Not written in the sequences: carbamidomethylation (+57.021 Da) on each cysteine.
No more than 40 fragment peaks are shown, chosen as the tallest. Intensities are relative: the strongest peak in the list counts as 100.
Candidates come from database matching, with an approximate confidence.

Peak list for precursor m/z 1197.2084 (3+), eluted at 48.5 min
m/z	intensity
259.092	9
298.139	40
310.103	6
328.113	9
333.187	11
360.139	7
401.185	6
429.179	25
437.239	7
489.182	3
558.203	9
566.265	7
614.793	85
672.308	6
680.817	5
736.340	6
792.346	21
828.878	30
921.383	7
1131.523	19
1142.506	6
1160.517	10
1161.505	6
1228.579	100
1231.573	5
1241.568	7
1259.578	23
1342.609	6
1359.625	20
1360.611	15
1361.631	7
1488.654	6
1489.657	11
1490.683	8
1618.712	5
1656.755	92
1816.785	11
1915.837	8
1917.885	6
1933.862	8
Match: LGLGIDEDDTMVTEEESVPAEMPPLEGSAEDASR - fairly confident
Modified residues: none
Molecular formula: C148H237N37O62S2
Mass error: +1.7 ppm
From protein: Heat shock protein 83 (NEZAVI_LOCUS10328, A0A9P0HG98)
Precursor neutral mass: 3588.603 Da
Residues the ladder does not order: L1-M11, E16-V18, P19-A20, P24-L25, G27-D31, A32-R34
Assigned peaks: 259.092 [int. EE], 298.139 [int. PAE], 333.187 [y3], 360.139 [int. TEE], 429.179 [int. PAEM], 437.239 [int. PPLE], 489.182 [int. TEEE], 566.265 [y11(2+)], 614.793 [y12(2+)], 792.346 [y8], 828.878 [y16(2+)], 921.383 [y9], 1131.523 [y11], 1142.506 [b11-H2O], 1160.517 [b11], 1228.579 [y12], 1241.568 [b12-H2O], 1259.578 [b12], 1342.609 [b13-H2O], 1359.625 [y13], 1360.611 [b13], 1488.654 [y14], 1489.657 [b14], 1618.712 [b15], 1656.755 [y16], 1816.785 [b17-H2O], 1915.837 [b18-H2O], 1933.862 [b18]

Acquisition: The biological source of the sample is Nezara viridula. Sample conditions: material: salivary glands; sex and stage: mature female; extract: soluble protein extract, trypsin digest. The proteins underwent trypsin digestion. The data come from Q Exactive Plus.